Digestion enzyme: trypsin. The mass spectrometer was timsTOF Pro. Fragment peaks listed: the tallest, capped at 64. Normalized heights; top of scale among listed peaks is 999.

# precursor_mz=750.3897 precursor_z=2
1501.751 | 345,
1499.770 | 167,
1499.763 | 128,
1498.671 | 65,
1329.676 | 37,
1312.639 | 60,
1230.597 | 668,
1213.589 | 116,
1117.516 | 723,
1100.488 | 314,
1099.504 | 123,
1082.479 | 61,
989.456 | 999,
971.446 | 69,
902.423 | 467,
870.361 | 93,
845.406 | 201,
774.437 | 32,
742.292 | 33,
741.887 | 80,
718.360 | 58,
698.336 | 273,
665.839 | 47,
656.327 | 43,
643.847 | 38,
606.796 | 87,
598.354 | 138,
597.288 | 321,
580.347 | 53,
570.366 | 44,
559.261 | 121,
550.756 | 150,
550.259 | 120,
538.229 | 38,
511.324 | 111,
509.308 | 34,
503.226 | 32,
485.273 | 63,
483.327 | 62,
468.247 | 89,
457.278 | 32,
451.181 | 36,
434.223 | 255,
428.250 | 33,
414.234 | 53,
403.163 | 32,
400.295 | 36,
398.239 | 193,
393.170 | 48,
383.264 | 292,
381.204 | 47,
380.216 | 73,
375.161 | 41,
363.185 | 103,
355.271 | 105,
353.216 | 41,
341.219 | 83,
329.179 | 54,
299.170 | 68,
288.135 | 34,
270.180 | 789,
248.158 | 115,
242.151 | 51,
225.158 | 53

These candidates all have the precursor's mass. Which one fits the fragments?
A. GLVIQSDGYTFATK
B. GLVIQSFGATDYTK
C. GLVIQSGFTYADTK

Answer: C

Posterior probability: 99%
Marked peaks:
989.456 → y9
270.180 → b3
1117.516 → y10
1230.597 → y11
902.423 → y8
597.288 → y5
1100.488 → y10-NH3
383.264 → b4
698.336 → y6
434.223 → y4
845.406 → y7
1499.770 → parent
550.756 → y10-H2O²⁺ isotope
598.354 → b6
1099.504 → y10-H2O
559.261 → y10²⁺
550.259 → y10-H2O²⁺
248.158 → y2
511.324 → b5
355.271 → a4
363.185 → y3
606.796 → y11-H2O²⁺
341.219 → internal VIQ
971.446 → y9-H2O
483.327 → a5
1312.639 → y12-NH3
329.179 → internal IQS
580.347 → b6-H2O
242.151 → internal IQ
656.327 → y12-H2O²⁺
1329.676 → y12
451.181 → internal TYAD
428.250 → internal VIQS